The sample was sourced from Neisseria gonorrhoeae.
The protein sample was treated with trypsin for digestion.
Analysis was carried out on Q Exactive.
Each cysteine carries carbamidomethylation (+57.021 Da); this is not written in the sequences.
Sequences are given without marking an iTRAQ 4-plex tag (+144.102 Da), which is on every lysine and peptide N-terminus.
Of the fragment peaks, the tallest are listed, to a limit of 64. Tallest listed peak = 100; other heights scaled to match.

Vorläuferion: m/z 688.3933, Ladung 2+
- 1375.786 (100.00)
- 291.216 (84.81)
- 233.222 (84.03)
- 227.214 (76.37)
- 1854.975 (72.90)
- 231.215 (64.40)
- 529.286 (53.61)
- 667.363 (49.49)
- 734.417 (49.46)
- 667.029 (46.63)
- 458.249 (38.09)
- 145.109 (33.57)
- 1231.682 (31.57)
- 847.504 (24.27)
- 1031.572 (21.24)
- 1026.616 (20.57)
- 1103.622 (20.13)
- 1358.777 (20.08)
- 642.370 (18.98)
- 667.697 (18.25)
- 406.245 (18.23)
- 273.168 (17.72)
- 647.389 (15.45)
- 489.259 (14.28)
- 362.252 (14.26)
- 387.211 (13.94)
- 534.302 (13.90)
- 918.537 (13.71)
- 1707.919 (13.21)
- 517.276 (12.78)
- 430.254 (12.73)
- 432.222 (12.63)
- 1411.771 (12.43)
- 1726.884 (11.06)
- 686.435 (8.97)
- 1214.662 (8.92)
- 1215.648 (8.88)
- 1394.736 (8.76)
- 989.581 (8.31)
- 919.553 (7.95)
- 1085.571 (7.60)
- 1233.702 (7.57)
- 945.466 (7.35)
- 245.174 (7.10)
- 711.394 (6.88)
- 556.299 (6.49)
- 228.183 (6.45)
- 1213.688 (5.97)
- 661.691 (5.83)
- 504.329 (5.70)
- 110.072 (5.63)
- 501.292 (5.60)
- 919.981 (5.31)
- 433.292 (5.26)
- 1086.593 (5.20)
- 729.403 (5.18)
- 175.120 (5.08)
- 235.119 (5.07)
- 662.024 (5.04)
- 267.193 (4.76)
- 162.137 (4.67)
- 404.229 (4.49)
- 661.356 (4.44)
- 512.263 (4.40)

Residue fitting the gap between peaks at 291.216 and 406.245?
Measured gap 115.029 versus residue mass 115.027: a match to aspartate (D).

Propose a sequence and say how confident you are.
QNAAISLQDK [firm]

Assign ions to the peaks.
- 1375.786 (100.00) [parent]
- 291.216 (84.81) [y1]
- 233.222 (84.03) [unknown]
- 227.214 (76.37) [unknown]
- 1854.975 (72.90) [unknown]
- 231.215 (64.40) [unknown]
- 529.286 (53.61) [b4]
- 667.363 (49.49) [unknown]
- 734.417 (49.46) [y5]
- 667.029 (46.63) [unknown]
- 458.249 (38.09) [b3]
- 145.109 (33.57) [whole tag]
- 1231.682 (31.57) [unknown]
- 847.504 (24.27) [y6]
- 1031.572 (21.24) [unknown]
- 1026.616 (20.57) [unknown]
- 1103.622 (20.13) [y9]
- 1358.777 (20.08) [unknown]
- 642.370 (18.98) [b5]
- 667.697 (18.25) [unknown]
- 406.245 (18.23) [y2]
- 273.168 (17.72) [b1]
- 647.389 (15.45) [y4]
- 489.259 (14.28) [unknown]
- 362.252 (14.26) [unknown]
- 387.211 (13.94) [b2]
- 534.302 (13.90) [y3]
- 918.537 (13.71) [y7]
- 1707.919 (13.21) [unknown]
- 517.276 (12.78) [y3-NH3]
- 430.254 (12.73) [a3]
- 432.222 (12.63) [unknown]
- 1411.771 (12.43) [unknown]
- 1726.884 (11.06) [unknown]
- 686.435 (8.97) [unknown]
- 1214.662 (8.92) [unknown]
- 1215.648 (8.88) [unknown]
- 1394.736 (8.76) [unknown]
- 989.581 (8.31) [y8]
- 919.553 (7.95) [unknown]
- 1085.571 (7.60) [b9]
- 1233.702 (7.57) [unknown]
- 945.466 (7.35) [unknown]
- 245.174 (7.10) [a1]
- 711.394 (6.88) [b6-H2O]
- 556.299 (6.49) [unknown]
- 228.183 (6.45) [unknown]
- 1213.688 (5.97) [unknown]
- 661.691 (5.83) [unknown]
- 504.329 (5.70) [unknown]
- 110.072 (5.63) [unknown]
- 501.292 (5.60) [a4]
- 919.981 (5.31) [unknown]
- 433.292 (5.26) [unknown]
- 1086.593 (5.20) [y9-NH3]
- 729.403 (5.18) [b6]
- 175.120 (5.08) [unknown]
- 235.119 (5.07) [unknown]
- 662.024 (5.04) [unknown]
- 267.193 (4.76) [unknown]
- 162.137 (4.67) [unknown]
- 404.229 (4.49) [unknown]
- 661.356 (4.44) [unknown]
- 512.263 (4.40) [b4-NH3]

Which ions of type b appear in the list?
b1, b2, b3, b4, b5, b6 and b9.

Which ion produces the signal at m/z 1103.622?
The peak at m/z 1103.622 belongs to y9, i.e. the last 9 residues (NAAISLQDK), charge 1+.